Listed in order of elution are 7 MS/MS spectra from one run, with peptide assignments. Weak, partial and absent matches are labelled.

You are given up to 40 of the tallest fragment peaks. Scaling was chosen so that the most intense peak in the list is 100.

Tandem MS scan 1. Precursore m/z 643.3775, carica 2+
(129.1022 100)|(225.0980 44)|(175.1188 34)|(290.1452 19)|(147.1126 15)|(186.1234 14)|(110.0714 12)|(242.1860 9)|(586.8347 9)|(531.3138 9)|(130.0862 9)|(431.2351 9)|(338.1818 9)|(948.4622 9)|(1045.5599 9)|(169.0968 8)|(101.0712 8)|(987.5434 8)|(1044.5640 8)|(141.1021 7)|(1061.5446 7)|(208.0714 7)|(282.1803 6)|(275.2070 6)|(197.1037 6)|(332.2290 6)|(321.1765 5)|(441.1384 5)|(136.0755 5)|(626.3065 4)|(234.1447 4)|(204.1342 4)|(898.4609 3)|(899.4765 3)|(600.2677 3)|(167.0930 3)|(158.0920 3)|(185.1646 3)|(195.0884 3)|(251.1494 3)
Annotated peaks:
147.1126	y1 +K
275.2070	y2 +K
987.5434	y8
1044.5640	y9 +G
586.8347	y10^2 +K
242.1860	b2 +LK
898.4609	b8
129.1022	y1-18
130.0862	y1-17
282.1803	b3-17
101.0712	imm Q
1045.5599	y9 isotope
Likeliest peptide: LKGD[Carbamidomethyl]DLQAIKK (35%); alternatively LKGDD[Carbamidomethyl]LQAIKK (30%); alternatively LKGDDLQAIK[Carbamidomethyl]K (5%)

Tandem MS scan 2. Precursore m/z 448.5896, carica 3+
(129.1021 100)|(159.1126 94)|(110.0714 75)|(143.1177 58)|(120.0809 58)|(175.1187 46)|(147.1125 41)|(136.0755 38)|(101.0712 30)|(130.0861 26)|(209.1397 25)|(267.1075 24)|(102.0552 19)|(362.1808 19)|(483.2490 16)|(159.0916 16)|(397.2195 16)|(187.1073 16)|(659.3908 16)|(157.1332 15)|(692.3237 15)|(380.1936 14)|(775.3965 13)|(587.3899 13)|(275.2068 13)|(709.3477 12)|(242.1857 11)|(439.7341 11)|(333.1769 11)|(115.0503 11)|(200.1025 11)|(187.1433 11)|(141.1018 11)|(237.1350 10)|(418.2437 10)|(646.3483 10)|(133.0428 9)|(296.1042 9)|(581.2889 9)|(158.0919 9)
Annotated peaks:
147.1125	y1 +K
275.2068	y2 +K
587.3899	y5 +AQL
129.1021	y1-18
130.0861	y1-17
141.1018	b2-18^2
143.1177	a1
101.0712	imm Q
102.0552	imm E
Likeliest peptide: [Carbamidomethyl]-LKDDEVAQLKK (15%); alternatively LKDDE[Carbamidomethyl]VAQLKK (5%); alternatively LKD[Carbamidomethyl]DEVAQLKK (5%); alternatively LKDD[Carbamidomethyl]EVAQLKK (5%)

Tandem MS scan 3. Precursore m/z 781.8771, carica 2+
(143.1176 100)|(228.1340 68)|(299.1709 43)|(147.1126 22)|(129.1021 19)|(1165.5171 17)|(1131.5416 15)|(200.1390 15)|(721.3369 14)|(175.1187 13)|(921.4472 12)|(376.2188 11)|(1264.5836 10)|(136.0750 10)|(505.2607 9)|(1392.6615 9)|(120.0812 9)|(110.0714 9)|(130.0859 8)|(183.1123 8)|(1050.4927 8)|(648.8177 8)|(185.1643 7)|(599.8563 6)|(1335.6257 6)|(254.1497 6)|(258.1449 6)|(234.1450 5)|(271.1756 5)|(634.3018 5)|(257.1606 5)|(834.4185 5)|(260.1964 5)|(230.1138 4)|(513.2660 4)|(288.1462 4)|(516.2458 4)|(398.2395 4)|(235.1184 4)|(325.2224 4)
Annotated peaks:
147.1126	y1 +K
376.2188	y3 +TQ
505.2607	y4 +E
634.3018	y5 +E
721.3369	y6 +S
834.4185	y7 +L
921.4472	y8 +S
1050.4927	y9 +E
1165.5171	y10 +D
1264.5836	y11 +V
1335.6257	y12 +A
228.1340	b2 +[Carbamidomethyl]-LG
299.1709	b3 +A
398.2395	b4 +V
513.2660	b5 +D
129.1021	y1-18
130.0859	y1-17
257.1606	y2-18
258.1449	y2-17
143.1176	a1
200.1390	a2
271.1756	a3
230.1138	internal TQ
Likeliest peptide: [Carbamidomethyl]-LGAVDESLSEETQK (70%)

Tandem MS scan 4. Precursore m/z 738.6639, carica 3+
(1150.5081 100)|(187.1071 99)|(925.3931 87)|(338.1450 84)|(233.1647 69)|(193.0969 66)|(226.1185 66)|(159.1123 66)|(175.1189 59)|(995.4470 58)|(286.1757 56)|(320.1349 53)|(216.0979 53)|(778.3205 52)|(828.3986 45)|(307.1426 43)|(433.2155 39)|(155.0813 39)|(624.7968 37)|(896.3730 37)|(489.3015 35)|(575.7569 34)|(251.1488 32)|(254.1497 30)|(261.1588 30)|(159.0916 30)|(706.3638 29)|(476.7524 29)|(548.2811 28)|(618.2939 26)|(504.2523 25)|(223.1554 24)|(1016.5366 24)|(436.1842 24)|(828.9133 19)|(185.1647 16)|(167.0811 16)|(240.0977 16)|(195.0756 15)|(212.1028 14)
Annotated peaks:
175.1189	y1 +R
433.2155	y4 +GSN
504.2523	y5 +A
618.2939	y6 +N
778.3205	y7 +C[Carbamidomethyl]
925.3931	y8 +F
1150.5081	y10 +PQ
575.7569	y10^2
187.1071	b2 +SV
286.1757	b3 +V
159.1123	a2
216.0979	internal AGS
Likeliest peptide: SVVIDC[Carbamidomethyl]SSSQPQFC[Carbamidomethyl]NAGSNR as its M+1 isotope (90%)

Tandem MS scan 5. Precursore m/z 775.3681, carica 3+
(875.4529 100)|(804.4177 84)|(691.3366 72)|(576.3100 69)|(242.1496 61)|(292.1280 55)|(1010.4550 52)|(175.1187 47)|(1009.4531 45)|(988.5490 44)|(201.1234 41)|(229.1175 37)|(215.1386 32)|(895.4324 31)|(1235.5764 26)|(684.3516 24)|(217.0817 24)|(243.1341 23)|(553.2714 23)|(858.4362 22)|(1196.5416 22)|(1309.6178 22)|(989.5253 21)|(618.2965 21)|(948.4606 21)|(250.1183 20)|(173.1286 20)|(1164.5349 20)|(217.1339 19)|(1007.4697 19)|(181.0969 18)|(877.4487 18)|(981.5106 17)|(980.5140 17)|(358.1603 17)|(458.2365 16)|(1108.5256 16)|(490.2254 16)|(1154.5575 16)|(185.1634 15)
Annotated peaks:
684.3516	y6
948.4606	y8 +TY
1164.5349	y10 +SE
242.1496	b2 +IQ
Likeliest peptide: IQAASEAGEGPFSETYTFSTTK as its M+2 isotope (60%)

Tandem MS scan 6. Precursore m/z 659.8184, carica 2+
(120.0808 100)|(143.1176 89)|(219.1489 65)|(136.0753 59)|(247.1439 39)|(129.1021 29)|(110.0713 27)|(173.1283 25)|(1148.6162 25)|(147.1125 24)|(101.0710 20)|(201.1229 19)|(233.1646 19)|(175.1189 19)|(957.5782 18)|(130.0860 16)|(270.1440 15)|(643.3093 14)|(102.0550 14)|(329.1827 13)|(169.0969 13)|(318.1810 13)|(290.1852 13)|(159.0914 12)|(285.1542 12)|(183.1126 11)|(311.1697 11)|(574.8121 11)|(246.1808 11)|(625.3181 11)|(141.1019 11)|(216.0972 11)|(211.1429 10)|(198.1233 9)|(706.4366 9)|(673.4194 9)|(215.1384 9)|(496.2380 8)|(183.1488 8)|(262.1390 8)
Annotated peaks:
147.1125	y1 +K
262.1390	y2 +D
496.2380	y4 +SF
643.3093	y5 +F
285.1542	b2 +[Carbamidomethyl]-LN
129.1021	y1-18
130.0860	y1-17
143.1176	a1
120.0808	imm F
136.0753	imm Y
Likeliest peptide: [Carbamidomethyl]-LNDYIFSFDK (75%)

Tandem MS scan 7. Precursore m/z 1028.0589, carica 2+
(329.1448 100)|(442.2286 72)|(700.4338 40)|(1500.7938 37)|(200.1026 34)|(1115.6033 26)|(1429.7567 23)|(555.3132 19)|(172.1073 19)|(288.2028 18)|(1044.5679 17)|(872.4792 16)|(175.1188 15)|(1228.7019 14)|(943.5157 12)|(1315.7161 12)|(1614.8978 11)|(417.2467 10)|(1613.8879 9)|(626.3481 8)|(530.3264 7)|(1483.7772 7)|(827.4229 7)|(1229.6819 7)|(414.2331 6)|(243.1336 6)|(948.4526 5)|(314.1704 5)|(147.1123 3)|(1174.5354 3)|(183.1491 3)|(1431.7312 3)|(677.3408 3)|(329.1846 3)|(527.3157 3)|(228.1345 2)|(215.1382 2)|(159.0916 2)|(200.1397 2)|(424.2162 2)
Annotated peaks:
175.1188	y1 +R
288.2028	y2 +L
417.2467	y3 +E
530.3264	y4 +I
700.4338	y6 +GL
872.4792	y8 +GD
943.5157	y9 +A
1044.5679	y10 +T
1115.6033	y11 +A
1228.7019	y12 +L
1315.7161	y13 +S
1429.7567	y14 +N
1500.7938	y15 +A
1613.8879	y16 +I
200.1026	b2 +[Carbamidomethyl]-AA
329.1448	b3 +E
442.2286	b4 +L
555.3132	b5 +I
626.3481	b6 +A
827.4229	b8 +NS
1483.7772	y15-17
424.2162	b4-18
172.1073	a2
414.2331	a4
527.3157	a5
215.1382	internal EL-28
243.1336	internal EL
314.1704	internal AEL
1614.8978	y16 isotope
Likeliest peptide: [Carbamidomethyl]-AAELIANSLATAGDGLIELR (75%)

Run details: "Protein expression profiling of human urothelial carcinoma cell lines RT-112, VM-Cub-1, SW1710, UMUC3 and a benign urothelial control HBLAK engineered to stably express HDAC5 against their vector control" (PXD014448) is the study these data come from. Organism of origin: Homo sapiens. Recorded for this sample: strain: RT-112; material: cultured cells; genotype: HDAC5 overexpression (lentiviral); health: urothelial carcinoma; medium: DMEM GlutaMAX with 10% fetal calf serum. Digest: trypsin. Spectra were recorded on Q Exactive using HCD fragmentation.